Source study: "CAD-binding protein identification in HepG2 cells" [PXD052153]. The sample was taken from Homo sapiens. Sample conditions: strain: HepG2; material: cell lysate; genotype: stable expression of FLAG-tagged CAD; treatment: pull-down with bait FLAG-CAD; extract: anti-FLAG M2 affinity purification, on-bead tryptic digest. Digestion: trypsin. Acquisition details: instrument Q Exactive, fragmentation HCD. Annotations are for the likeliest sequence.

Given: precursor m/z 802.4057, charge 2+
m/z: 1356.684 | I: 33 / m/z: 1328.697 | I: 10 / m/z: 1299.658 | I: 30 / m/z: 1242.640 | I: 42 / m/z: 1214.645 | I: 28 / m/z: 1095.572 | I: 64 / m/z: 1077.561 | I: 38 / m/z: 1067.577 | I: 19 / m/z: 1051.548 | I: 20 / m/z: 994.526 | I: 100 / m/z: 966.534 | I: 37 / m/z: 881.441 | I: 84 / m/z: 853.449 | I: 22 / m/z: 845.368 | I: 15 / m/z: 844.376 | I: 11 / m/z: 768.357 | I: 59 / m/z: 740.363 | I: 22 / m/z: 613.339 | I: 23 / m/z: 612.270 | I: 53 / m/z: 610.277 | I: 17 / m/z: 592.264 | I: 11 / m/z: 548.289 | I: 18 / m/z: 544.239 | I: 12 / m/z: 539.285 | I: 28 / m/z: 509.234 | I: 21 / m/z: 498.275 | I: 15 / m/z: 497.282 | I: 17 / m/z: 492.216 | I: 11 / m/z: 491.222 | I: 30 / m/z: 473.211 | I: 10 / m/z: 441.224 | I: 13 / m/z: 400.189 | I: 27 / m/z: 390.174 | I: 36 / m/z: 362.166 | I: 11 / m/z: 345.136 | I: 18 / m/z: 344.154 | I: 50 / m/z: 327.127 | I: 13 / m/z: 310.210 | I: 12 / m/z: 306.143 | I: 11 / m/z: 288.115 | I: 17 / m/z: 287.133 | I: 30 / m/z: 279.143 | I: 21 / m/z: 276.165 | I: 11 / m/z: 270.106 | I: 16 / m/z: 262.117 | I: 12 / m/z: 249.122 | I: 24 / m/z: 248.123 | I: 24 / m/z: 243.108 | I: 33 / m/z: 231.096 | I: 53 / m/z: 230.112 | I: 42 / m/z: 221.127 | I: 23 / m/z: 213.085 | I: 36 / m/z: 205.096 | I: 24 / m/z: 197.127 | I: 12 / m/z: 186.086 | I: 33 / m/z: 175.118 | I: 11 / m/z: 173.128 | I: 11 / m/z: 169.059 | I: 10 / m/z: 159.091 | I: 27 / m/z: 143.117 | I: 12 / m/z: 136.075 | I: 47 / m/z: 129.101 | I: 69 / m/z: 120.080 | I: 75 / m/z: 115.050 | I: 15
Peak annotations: 115.050: internal-GG, 120.080: F immonium, 186.086: internal-GQ, 205.096: internal-FG, 213.085: internal-PD, 221.127: internal-TF-CO, 230.112: y2-H2O, 231.096: y2-NH3, 243.108: internal-GGQ, 248.123: y2, 249.122: internal-TF, 262.117: internal-FGG, 270.106: internal-PDG, 287.133: y3-H2O, 288.115: y3-NH3, 306.143: internal-TFG, 344.154: y4-H2O, 345.136: y4-NH3, 362.166: y4, 390.174: internal-FGGQ, 400.189: b3, 441.224: b8++, 491.222: y5-H2O, 509.234: y5, 539.285: b10-H2O++, 548.289: b10++, 592.264: y6-H2O, 610.277: y6, 612.270: b5, 740.363: a7, 768.357: b7, 853.449: a8, 881.441: b8, 966.534: a9, 994.526: b9, 1067.577: a10, 1077.561: b10-H2O, 1095.572: b10, 1214.645: a11, 1242.640: b11, 1299.658: b12, 1356.684: b13
Candidate sequences:
#1 NERPDGVLLTFGGQT: firm
Mods: none | Theoretical neutral mass: 1602.8002 Da | Backbone bonds with an ion: 9 of 14 | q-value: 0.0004 | From protein: Multifunctional protein CAD (CAD, P27708) | Residues: 466-480 | Observed mass: 1602.797 Da